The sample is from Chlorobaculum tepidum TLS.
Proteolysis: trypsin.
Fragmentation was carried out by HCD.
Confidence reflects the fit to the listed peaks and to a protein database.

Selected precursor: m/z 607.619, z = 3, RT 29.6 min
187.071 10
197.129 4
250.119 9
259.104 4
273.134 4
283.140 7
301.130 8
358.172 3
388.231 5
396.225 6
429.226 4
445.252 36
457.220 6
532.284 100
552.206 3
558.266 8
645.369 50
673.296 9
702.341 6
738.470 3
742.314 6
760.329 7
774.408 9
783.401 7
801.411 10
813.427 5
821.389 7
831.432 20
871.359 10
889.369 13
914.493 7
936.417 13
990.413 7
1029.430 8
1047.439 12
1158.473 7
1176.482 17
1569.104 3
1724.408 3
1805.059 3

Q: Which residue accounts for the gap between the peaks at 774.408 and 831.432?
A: Gap 57.024: glycine (G), residue mass 57.021.

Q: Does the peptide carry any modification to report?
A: No reportable modification.

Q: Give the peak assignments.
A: y3 388.231, y4 445.252, y5 532.284, y6 645.369, y7 774.408, y8 831.432, b4 457.220, b5 558.266, b6 673.296, b7 760.329, b8 889.369, b9 990.413, b10 1047.439, b11 1176.482, y8-H2O 813.427, b7-H2O 742.314, b8-H2O 871.359, b10-H2O 1029.430, b11-H2O 1158.473, a4 429.226, GE internal 187.071, SGN internal 259.104, YH-CO internal 273.134, YH internal 301.130, SGNV internal 358.172

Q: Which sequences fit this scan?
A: GVYHTDSETGELSGNVR (prob. 0.99)

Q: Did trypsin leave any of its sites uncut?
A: Zero missed sites.

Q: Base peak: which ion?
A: At m/z 532.284 the ion is y5, which denotes the last 5 residues (SGNVR), charge 1+.

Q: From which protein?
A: Organic solvent tolerance-like N-terminal domain-containing protein (CT2096, Q8KAR0), residues 109 to 125.

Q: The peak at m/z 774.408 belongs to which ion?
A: The signal at m/z 774.408 corresponds to y7, namely the last 7 residues (ELSGNVR), charge 1+.